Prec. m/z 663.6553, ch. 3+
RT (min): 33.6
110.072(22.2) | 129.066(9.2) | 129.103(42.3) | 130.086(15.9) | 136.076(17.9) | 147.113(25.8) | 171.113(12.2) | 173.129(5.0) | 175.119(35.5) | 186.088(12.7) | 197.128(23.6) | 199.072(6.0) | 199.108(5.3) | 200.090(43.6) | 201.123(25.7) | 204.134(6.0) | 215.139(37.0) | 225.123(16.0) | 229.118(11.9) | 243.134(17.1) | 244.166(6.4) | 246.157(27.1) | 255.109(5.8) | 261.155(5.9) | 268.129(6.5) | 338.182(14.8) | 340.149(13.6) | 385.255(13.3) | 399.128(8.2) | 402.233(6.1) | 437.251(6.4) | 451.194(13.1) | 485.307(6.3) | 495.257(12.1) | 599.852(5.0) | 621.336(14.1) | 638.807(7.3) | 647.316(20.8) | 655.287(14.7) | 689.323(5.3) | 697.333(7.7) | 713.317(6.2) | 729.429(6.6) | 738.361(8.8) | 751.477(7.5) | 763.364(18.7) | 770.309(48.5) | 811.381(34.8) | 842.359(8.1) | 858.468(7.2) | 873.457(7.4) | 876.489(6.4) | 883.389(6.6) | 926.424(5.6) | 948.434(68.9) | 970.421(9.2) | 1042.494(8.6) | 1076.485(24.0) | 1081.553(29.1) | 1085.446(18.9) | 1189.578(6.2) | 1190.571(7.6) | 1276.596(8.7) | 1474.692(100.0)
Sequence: LGQSEPTSLQHNMEVYR, very strong, 99%
PTMs: none
Matched intensity: 35%
Backbone bonds with an ion: 12 of 16
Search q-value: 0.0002
Taxon: Apis mellifera
Order not fixed by the main ion series: L1-G2, Q3-E5, M13-E14
Peaks accounted for:
- 110.072: imm. H
- 136.076: imm. Y
- 171.113: b2
- 175.119: y1
- 338.182: y2
- 437.251: y3
- 638.807: y10++
- 689.323: y11++
- 697.333: y5
- 811.381: y6
- 948.434: y7
- 1076.485: y8
- 1189.578: y9
- 1276.596: y10
- 1474.692: y12

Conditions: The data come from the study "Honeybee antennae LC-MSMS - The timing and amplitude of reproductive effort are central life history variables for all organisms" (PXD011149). The sample was obtained from Apis mellifera. Proteins were subjected to digestion with trypsin. Instrument used: Q Exactive.